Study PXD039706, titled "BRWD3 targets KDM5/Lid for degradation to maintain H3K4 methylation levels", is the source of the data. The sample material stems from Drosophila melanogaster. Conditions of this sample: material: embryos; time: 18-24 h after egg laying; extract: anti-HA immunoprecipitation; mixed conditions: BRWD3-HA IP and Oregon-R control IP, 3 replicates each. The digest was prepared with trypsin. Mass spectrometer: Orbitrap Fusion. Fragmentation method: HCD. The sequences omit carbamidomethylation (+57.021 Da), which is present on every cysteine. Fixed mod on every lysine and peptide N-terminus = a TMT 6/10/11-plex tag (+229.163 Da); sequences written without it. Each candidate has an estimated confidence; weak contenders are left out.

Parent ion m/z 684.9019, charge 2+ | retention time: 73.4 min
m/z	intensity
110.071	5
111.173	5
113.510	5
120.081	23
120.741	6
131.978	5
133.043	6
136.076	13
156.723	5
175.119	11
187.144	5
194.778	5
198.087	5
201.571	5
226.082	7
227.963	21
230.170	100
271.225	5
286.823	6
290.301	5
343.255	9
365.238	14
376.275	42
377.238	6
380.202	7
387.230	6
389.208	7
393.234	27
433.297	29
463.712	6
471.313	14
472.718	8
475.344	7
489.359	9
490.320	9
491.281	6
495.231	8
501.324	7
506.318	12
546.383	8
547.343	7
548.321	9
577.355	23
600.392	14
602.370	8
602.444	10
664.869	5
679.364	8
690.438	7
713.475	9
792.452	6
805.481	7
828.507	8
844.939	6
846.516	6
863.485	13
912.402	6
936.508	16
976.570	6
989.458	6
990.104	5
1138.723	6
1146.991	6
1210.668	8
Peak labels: 230.170 tag ion | 376.275 y1+ | 433.297 y2+ | 393.234 b1+ | 577.355 b3+ | 936.508 b6+ | 365.238 a1+ | 136.076 immonium Y | 863.485 y6+ | 506.318 b2+ | 548.321 y3+ | 679.364 y4+ | 690.438 b4+ | 792.452 y5+ | 976.570 y7+
Rank 1: YLALMDGK
Confidence: 0.99
Other candidates: none found
Modified residues: only the fixed ones
Formula: C57[13C]8H107N11[15N]2O16S
Calculated monoisotopic mass: 1367.7889 Da
Share of listed intensity explained: 47%
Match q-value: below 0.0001
Precursor neutral mass: 1367.789 Da